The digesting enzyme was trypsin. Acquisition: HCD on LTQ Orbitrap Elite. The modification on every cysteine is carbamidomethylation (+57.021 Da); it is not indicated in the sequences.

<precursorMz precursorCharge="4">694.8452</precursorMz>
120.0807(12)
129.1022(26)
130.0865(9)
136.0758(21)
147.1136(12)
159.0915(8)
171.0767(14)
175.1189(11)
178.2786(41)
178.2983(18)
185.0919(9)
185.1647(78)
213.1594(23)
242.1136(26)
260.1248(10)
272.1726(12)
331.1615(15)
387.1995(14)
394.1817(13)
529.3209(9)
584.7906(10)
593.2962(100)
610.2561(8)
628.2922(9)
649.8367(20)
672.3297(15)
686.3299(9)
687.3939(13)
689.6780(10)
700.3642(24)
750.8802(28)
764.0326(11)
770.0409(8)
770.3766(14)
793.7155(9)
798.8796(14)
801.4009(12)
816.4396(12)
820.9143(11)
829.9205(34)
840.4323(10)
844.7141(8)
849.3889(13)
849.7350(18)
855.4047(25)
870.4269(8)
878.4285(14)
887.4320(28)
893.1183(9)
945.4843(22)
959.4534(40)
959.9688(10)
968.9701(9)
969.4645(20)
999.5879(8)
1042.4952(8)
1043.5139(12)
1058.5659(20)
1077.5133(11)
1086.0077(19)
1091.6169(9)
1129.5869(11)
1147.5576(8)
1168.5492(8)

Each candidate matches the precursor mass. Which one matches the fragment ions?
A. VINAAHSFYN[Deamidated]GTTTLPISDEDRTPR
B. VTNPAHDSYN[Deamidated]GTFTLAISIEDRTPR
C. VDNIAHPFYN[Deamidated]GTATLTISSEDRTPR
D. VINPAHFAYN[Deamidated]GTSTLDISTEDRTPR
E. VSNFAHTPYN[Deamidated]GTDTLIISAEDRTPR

Pick A, VINAAHSFYN[Deamidated]GTTTLPISDEDRTPR.

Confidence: 0.99
Fragment annotation: 175.12 -> y_1, 272.17 -> y_2, 529.32 -> y_4, 387.20 -> y_6++, 593.30 -> y_10++, 649.84 -> y_11++, 700.36 -> y_12++, 750.88 -> y_13++, 801.40 -> y_14++, 829.92 -> y_15++, 887.43 -> y_16++, 968.97 -> y_17++, 1042.50 -> y_18++, 1086.01 -> y_19++, 770.04 -> y_20+++, 793.72 -> y_21+++, 855.40 -> y_23+++, 213.16 -> b_2, 840.43 -> b_8, 1168.55 -> y_10-NH3, 584.79 -> y_10-NH3++, 820.91 -> y_15-H2O++, 878.43 -> y_16-H2O++, 959.97 -> y_17-H2O++, 1077.51 -> y_19-NH3++, 185.16 -> a_2, 242.11 -> int. GTT-H2O, 260.12 -> int. GTT, 394.18 -> int. NAAH, 120.08 -> F immonium, 136.08 -> Y immonium, 770.38 -> y_20+++ isotope, 969.46 -> y_17++ isotope